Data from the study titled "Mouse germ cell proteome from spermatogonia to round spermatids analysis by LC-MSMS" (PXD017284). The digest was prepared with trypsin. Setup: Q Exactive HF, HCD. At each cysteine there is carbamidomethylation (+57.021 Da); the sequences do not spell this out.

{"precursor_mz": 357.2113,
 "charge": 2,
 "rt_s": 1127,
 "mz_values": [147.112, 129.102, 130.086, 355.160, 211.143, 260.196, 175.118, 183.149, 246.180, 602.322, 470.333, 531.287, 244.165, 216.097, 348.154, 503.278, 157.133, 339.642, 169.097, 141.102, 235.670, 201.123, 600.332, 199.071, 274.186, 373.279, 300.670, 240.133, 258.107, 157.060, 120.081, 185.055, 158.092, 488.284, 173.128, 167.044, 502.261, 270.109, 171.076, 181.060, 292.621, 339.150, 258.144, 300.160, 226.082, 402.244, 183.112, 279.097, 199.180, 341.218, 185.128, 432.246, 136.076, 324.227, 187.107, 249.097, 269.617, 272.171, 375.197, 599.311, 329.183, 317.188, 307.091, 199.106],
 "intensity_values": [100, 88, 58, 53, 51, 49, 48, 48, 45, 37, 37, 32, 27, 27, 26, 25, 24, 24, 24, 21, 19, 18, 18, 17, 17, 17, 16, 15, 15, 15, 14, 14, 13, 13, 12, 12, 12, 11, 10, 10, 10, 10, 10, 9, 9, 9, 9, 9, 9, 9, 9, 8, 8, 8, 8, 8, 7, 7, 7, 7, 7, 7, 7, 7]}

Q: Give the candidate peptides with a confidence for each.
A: LPAADVK
Confidence: 0.98

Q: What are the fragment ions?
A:
mz,ion
129.102,y1-18
130.086,y1-17
147.112,y1
183.149,a2
211.143,b2
240.133,internal-PAA
246.180,y2
258.107,internal-AAD
300.670,y6^2
355.160,internal-PAAD
432.246,y4
503.278,y5
600.332,y6

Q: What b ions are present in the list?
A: b2.

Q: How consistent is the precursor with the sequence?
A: -5.4 ppm, based on a calculated m/z of 357.2132.

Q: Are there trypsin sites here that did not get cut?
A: No missed sites.